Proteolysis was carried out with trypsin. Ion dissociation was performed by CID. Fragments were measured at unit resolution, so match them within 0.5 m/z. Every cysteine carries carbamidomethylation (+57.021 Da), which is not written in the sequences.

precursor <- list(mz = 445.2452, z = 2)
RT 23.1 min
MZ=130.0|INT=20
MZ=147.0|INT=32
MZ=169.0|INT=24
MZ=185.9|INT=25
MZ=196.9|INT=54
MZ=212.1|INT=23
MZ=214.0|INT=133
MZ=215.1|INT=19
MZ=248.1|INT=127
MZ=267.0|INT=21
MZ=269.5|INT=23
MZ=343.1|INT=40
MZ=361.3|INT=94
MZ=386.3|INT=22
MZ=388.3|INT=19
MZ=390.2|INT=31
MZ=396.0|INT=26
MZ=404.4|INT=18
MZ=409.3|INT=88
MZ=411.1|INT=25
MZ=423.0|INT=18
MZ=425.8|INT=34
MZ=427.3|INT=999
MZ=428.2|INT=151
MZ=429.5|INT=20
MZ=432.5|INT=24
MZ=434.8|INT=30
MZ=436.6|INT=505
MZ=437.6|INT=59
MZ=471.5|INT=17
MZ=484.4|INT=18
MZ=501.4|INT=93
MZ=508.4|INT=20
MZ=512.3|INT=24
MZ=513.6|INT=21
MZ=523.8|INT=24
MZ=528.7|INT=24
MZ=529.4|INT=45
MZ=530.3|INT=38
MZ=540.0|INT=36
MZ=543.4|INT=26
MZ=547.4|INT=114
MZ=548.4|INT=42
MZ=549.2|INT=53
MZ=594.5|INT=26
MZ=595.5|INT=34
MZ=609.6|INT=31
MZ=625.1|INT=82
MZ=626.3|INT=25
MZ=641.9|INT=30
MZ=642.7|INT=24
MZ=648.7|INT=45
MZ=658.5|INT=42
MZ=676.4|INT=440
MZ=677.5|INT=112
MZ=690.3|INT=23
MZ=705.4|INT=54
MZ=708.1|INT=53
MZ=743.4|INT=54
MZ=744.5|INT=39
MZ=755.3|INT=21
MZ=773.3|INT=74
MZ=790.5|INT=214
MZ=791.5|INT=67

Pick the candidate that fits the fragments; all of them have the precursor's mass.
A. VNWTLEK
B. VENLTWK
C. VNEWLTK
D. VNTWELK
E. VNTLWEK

C, namely VNEWLTK. The b and y ions that match come to 7 for A, 6 for B, 12 for C, 7 for D and 7 for E.

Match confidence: confident
Ions assigned:
214.0	b2
248.1	y2
361.3	y3
436.6	precursor-H2O^2
501.4	a4
512.3	b4-NH3
547.4	y4
548.4	y4 M+1
658.5	y5-H2O
676.4	y5
677.5	y5 M+1
743.4	b6
790.5	y6
791.5	y6 M+1